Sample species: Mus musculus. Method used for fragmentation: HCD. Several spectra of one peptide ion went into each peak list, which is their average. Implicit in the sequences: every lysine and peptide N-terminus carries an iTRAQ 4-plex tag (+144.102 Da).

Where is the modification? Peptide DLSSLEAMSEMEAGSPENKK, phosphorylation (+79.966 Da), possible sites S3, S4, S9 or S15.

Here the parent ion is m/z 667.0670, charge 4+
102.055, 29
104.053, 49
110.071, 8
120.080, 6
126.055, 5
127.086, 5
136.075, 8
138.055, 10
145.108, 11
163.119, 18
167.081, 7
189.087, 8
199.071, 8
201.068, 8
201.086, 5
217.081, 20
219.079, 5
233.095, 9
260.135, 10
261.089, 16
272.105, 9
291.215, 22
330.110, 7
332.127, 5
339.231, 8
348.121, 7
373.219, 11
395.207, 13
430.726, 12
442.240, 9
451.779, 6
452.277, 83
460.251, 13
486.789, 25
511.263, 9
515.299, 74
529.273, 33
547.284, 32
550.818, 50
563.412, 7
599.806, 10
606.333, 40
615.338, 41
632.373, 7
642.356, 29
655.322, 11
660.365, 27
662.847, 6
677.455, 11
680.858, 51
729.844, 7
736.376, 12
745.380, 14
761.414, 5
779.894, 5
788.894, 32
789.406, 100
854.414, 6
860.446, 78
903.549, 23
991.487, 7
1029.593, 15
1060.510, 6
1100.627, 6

The signal assigned to y8++ at 599.806 and y10++ at 729.844 is compatible with S15 and not with S9. Take b4 at 547.284, b5 at 660.365 and b7 at 860.446: this evidence fits S15 and not S4. S15 fits b4 at 547.284, b5 at 660.365 and b7 at 860.446; the alternative, S3, fails to. It sits on S15: DLSSLEAMSEMEAGS[Phospho]PENKK.

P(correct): 0.99
Matched peaks: y1 at 291.215, y2 at 563.412, y3 at 677.455, y3++ at 339.231, y5 at 903.549, y5++ at 452.277, y8++ at 599.806, y10++ at 729.844, b1 at 260.135, b2 at 373.219, b3 at 460.251, b4 at 547.284, b5 at 660.365, b6 at 789.406, b7 at 860.446, b8 at 991.487, y6-H3PO4++ at 486.789, y7-H3PO4 at 1029.593, y7-H3PO4++ at 515.299, y8-H3PO4 at 1100.627, y8-H3PO4++ at 550.818, y9-H3PO4++ at 615.338, y9-H2O++ at 655.322, y10-H3PO4++ at 680.858, y11-H3PO4++ at 745.380, y12-H3PO4++ at 788.894, y13-H3PO4++ at 854.414, b3-H2O at 442.240, b4-H2O at 529.273, b5-H2O at 642.356, b9-H2O at 1060.510, a5 at 632.373, a6 at 761.414, internal SE-CO at 189.087, internal SE-H2O at 199.071, internal MS-H2O at 201.068, internal EA at 201.086, internal SE at 217.081, internal MS at 219.079, internal EM-CO at 233.095, internal EM at 261.089, internal MSE-H2O at 330.110, internal EAM at 332.127, internal MSE at 348.121, imm E at 102.055, imm M at 104.053, tag ion at 145.108